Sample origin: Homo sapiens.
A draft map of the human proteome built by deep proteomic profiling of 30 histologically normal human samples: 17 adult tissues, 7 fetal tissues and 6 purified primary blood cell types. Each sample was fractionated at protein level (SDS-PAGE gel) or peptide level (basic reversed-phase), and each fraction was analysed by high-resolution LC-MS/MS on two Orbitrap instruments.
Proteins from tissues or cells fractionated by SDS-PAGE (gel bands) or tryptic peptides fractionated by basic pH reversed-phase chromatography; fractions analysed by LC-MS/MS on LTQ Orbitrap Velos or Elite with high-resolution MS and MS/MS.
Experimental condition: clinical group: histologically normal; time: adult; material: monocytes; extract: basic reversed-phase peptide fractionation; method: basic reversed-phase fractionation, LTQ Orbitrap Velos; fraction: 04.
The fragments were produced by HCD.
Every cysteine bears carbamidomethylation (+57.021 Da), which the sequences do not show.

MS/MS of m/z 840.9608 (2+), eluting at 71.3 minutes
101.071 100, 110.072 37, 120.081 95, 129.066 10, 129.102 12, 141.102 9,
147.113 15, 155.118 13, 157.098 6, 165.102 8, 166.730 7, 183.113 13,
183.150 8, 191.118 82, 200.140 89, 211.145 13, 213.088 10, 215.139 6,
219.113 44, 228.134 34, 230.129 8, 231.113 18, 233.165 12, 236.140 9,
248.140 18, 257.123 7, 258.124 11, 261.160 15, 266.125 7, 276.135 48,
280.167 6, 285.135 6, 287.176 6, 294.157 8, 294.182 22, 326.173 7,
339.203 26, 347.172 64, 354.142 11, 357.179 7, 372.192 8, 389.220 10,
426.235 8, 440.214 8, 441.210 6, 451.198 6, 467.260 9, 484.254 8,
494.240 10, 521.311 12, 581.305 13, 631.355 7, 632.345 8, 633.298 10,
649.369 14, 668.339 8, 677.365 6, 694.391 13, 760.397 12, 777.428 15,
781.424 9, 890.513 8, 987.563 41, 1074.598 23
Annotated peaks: imm. Q at 101.071, imm. F at 120.081, y1-18 at 129.102, y1 at 147.113, a2 at 191.118, b2 at 219.113, y2 at 294.182, internal PLQ at 339.203, b3 at 347.172, internal QFL at 389.220, internal SPLQ at 426.235, internal PLQQ at 467.260, internal LQQN at 484.254, b4 at 494.240, y4 at 521.311, internal PLQQN at 581.305, y5-17 at 632.345, y5 at 649.369, internal PLQQNL at 694.391, y6-17 at 760.397, y6 at 777.428, y7 at 890.513, y8 at 987.563, y9 at 1074.598
Potential peptides: {"AFQFLSPLQQNLFK": "99%"}
Modifications: none | Formula: C81H121N19O20 | Intensity explained: 55% | Bonds covered: 11 of 13 | Organism: Homo sapiens | Measured neutral mass: 1679.907 Da